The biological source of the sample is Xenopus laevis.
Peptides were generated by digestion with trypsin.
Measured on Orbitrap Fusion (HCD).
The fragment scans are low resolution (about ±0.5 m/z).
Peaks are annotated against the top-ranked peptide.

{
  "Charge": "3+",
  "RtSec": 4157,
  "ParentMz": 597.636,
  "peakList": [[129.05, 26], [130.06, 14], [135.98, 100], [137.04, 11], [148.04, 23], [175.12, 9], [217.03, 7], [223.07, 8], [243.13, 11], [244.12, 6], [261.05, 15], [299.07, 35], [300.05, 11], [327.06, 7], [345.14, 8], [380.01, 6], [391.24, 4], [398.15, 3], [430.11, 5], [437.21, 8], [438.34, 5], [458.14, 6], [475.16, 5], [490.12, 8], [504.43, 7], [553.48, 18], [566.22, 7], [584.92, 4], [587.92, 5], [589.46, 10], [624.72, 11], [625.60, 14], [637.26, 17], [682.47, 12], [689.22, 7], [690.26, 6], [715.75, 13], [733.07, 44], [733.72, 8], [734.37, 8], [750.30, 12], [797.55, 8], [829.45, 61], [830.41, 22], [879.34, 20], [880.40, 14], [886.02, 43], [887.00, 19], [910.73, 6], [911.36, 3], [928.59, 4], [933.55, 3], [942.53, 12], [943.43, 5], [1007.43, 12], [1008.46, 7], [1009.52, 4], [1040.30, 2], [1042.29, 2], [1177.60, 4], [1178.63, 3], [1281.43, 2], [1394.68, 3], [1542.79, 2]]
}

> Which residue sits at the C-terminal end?
R, arginine.

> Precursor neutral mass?
In daltons, 1789.886, from (m/z − 1.00728) × 3.

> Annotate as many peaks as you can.
m/z 175.12: y1 +R
m/z 437.21: y3 +YV
m/z 566.22: y4 +E
m/z 637.26: y5 +A
m/z 750.30: y6 +L
m/z 879.34: y7 +E
m/z 1007.43: y8 +K
m/z 504.43: y8++
m/z 1177.60: y10 +GL
m/z 589.46: y10++
m/z 624.72: y11++ +A
m/z 682.47: y12++ +D
m/z 733.07: y13++ +T
m/z 327.06: b2 +YY
m/z 299.07: a2
m/z 135.98: immonium Y
m/z 880.40: y7 isotope
m/z 1008.46: y8 isotope
m/z 1178.63: y10 isotope

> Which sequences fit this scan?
{"YYTDAGLKELAEYVR": "99%"}

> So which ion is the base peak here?
m/z 135.98 is immonium Y: the immonium ion of tyrosine.

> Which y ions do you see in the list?
y1, y3, y4, y5, y6, y7, y8, y10, y11, y12 and y13.

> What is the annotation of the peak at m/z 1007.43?
The ion y8 gives the peak at m/z 1007.43; it corresponds to the last 8 residues (KELAEYVR), charge 1+.